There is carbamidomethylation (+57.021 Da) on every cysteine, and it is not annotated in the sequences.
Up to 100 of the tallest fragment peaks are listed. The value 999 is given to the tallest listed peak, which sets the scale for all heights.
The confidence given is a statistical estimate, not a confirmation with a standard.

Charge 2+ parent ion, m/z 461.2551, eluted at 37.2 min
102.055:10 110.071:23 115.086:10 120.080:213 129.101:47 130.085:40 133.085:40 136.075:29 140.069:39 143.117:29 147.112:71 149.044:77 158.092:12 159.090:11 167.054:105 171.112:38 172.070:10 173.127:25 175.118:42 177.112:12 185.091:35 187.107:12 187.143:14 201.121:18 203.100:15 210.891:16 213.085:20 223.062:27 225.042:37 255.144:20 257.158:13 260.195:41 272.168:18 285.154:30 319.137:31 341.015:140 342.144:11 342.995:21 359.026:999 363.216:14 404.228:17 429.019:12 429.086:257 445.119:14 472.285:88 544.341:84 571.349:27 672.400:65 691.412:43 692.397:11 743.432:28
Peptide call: ETFGNIIK
Confidence: confident
PTMs: none; Elemental formula: C42H68N10O13; Precursor error: -1.2 ppm; Intensity explained: 19%; Cleavages seen: 4 of 7; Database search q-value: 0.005; Precursor neutral mass: 920.496 Da; Residues the ladder does not order: E1-T2, G4-I6
Interpreted peaks: 120.080 imm(F), 544.341 y5, 147.112 y1, 129.101 y1-H2O, 691.412 y6, 260.195 y2, 130.085 y1-NH3, 213.085 b2-H2O, 203.100 a2, 102.055 a1

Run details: Proteolytic enzyme: trypsin. Note that the instrument was Q Exactive HF-X.